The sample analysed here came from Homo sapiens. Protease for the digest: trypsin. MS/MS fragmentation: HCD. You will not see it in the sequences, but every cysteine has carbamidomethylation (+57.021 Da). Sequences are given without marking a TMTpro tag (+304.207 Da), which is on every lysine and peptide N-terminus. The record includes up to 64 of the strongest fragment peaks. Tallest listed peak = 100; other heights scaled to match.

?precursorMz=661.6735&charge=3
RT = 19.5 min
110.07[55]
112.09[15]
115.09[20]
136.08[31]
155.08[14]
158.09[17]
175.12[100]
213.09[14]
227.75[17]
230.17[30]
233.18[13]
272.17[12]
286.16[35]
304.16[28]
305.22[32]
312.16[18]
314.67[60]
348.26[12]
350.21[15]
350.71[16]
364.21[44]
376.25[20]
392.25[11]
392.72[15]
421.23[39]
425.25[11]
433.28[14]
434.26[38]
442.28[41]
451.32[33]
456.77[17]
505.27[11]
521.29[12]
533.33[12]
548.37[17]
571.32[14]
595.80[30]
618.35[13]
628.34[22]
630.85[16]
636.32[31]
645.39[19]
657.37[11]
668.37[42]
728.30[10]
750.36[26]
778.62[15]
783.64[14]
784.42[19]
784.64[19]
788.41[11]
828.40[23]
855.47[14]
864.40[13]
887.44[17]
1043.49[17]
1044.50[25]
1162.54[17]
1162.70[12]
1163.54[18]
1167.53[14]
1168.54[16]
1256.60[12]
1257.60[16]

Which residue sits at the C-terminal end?
R, arginine.

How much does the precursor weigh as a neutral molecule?
1981.999 Da, which is the difference m/z − 1.00728 multiplied by 3.

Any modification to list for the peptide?
None.

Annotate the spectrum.
- 175.12: y1
- 314.67: b3 2+
- 110.07: H immonium
- 364.21: b4 2+
- 668.37: y6
- 442.28: y4
- 421.23: b6 2+
- 434.26: b1
- 286.16: b2 2+
- 305.22: whole tag
- 828.40: y7
- 628.34: b3
- 784.42: b5
- 158.09: y1-NH3
- 1043.49: y9
- 1257.60: y12 iso1
- 112.09: R-NH3 immonium
- 392.72: b5 2+
- 155.08: internal-PG
- 571.32: b2
- 1256.60: y12
- 505.27: b8-H2O 2+
- 425.25: y4-NH3

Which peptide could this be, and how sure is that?
EHGVGGVSQCPEPGLR
Confidence: high

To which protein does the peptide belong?
182 kDa tankyrase-1-binding protein (TNKS1BP1, Q9C0C2), residues 1364 to 1379.

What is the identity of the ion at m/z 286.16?
Assignment for m/z 286.16: b2 2+, i.e. the first 2 residues (EH), charge 2+.

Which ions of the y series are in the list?
y1, y4, y6, y7, y9 and y12.

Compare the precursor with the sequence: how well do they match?
The m/z should be 661.6728 in theory, so the error is +1.1 ppm.